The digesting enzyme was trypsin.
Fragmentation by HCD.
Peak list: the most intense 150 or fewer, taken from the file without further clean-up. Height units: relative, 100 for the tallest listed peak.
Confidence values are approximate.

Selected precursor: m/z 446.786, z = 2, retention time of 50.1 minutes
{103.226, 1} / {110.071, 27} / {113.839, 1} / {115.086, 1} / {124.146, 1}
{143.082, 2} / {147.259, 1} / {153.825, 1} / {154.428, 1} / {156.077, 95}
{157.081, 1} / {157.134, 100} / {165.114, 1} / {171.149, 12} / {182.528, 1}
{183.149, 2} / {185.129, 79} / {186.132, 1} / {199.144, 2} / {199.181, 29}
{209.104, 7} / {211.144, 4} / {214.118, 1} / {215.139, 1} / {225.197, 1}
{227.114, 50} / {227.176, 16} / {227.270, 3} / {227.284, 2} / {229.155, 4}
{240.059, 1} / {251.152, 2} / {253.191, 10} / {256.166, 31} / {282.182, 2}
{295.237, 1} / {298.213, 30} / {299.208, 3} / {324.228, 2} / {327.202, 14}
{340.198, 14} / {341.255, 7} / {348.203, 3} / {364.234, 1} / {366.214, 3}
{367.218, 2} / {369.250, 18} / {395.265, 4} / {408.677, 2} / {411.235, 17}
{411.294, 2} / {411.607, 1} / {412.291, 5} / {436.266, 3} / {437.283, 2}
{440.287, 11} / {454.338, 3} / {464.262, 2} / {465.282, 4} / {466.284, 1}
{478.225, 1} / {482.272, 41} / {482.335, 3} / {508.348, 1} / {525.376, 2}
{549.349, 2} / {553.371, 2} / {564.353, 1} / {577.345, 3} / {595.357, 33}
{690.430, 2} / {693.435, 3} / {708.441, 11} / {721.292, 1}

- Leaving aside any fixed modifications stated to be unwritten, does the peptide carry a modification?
  No, nothing to report.

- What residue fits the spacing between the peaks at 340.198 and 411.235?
  Spacing 71.037 -> alanine (A), residue mass 71.037.

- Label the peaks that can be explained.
  156.077 = y1 +H | 227.114 = y2 +A | 340.198 = y3 +L | 411.235 = y4 +A | 482.272 = y5 +A | 595.357 = y6 +L | 708.441 = y7 +L | 185.129 = b2 +AL | 298.213 = b3 +L | 411.294 = b4 +L | 482.335 = b5 +A | 553.371 = b6 +A | 209.104 = y2-H2O | 157.134 = a2 | 454.338 = a5 | 525.376 = a6 | 115.086 = internal AA-CO | 143.082 = internal AA | 199.181 = internal LL-CO | 227.176 = internal LL | 256.166 = internal LAA | 327.202 = internal AALA | 369.250 = internal LLAA | 110.071 = immonium H | 157.081 = y1 iso1 | 186.132 = b2 iso1

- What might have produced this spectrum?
  ALLLAALAH [99%]

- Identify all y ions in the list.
  y1, y2, y3, y4, y5, y6 and y7.

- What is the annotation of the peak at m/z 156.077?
  The peak at m/z 156.077 is the ion y1, which here means the last residue (H), charge 1+.

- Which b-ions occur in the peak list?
  b2, b3, b4, b5 and b6.

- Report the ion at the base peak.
  Assignment for m/z 157.134: a2, i.e. the first 2 residues (AL), charge 1+, minus CO.